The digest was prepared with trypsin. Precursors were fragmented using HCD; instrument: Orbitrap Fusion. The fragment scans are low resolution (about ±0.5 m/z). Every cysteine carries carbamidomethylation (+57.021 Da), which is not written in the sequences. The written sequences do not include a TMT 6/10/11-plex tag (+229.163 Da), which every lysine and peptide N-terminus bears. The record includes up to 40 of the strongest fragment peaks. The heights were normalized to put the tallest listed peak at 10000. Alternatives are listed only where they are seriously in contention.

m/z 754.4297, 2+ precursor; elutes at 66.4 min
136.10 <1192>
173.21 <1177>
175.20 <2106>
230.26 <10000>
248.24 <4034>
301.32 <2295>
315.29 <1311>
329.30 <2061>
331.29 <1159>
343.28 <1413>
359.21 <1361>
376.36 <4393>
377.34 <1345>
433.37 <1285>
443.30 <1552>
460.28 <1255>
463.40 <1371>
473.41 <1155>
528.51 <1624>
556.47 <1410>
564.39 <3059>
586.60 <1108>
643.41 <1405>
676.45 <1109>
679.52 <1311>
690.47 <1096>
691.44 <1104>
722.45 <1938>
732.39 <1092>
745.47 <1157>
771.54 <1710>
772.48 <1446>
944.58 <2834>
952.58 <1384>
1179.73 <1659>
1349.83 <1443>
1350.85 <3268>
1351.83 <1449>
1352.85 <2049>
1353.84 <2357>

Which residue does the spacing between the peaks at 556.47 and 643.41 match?
The peaks are 86.94 apart, matching serine (S) with residue mass 87.03.

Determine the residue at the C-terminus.
Lysine, written K.

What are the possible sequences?
#1 VGGLSWDTSK 99%

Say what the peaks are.
301.32 [a1], 329.30 [b1], 376.36 [y1], 377.34 [y1 iso1], 433.37 [y5(2+)], 443.30 [b3], 463.40 [y2], 528.51 [a4], 556.47 [b4], 564.39 [y3], 643.41 [b5], 679.52 [y4], 745.47 [precursor-H2O(2+)], 944.58 [b7], 952.58 [y6], 1179.73 [y9]